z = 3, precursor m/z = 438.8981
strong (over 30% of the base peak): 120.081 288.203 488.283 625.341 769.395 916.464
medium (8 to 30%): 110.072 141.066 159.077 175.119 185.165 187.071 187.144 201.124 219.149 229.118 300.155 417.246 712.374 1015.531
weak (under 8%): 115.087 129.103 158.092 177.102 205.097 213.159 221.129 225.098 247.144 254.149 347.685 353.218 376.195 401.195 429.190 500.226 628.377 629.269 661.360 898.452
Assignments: 916.464 [y8], 769.395 [y7], 625.341 [y5], 488.283 [y4], 288.203 [y2], 120.081 [imm F], 185.165 [int(LV-CO)], 712.374 [y6], 187.071 [b2], 1015.531 [y9], 159.077 [a2], 201.124 [int(DL-CO)], 219.149 [int(VF-CO)], 300.155 [b3], 229.118 [int(DL)], 175.119 [y1], 417.246 [y3], 110.072 [imm H], 213.159 [int(LV)], 205.097 [int(FG)], 247.144 [int(VF)], 177.102 [int(FG-CO)], 225.098 [int(SH)], 347.685 [y6-H2O 2+], 158.092 [y1-NH3], 429.190 [int(FGSH)], 376.195 [y7-H2O 2+]
Top candidate: ADLVFGSHAELR
P(correct): 99%
Modifications: none
Monoisotopic mass: 1313.6728 Da
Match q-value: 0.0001

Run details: The sample was sourced from Verticillium dahliae JR2. Experimental condition: strain: JR2; material: mycelium; medium: potato dextrose medium; time: 72 h growth; extract: GFP-Trap affinity pull-down. Proteolytic enzyme: trypsin. Spectrometer: Q Exactive HF. Peaks come from MaxQuant's processed lists, in which most multiply charged fragments are given as 1+.